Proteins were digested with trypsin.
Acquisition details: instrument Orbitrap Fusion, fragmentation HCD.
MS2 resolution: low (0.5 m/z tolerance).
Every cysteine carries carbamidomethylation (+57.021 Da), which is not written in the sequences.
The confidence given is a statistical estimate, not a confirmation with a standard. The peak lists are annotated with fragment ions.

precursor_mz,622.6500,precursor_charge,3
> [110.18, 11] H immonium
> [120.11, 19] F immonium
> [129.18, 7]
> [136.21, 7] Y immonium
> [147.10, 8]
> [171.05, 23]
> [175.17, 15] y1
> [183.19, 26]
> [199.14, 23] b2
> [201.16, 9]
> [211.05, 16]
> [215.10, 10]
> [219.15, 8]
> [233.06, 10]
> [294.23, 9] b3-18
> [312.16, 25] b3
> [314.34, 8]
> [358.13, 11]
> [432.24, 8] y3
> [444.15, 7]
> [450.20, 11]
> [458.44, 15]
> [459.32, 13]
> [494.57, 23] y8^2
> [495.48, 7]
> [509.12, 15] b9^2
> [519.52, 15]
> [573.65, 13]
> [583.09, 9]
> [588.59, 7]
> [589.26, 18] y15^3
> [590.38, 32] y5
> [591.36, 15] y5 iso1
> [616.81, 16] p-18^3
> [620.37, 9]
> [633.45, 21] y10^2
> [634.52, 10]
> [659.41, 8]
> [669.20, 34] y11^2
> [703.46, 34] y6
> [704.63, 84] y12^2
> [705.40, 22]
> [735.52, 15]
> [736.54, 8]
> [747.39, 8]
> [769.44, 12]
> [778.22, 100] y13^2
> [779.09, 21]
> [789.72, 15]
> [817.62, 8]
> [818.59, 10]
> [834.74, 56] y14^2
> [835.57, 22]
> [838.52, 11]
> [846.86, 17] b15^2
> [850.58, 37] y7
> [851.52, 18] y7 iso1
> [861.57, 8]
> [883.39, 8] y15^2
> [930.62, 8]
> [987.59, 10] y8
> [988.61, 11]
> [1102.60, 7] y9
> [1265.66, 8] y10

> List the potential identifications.
TPLFAAYDHFLASWAR
Estimated confidence: confident, 99%

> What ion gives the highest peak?
m/z 778.22, ion y13^2, the last 13 residues (FAAYDHFLASWAR), charge 2+.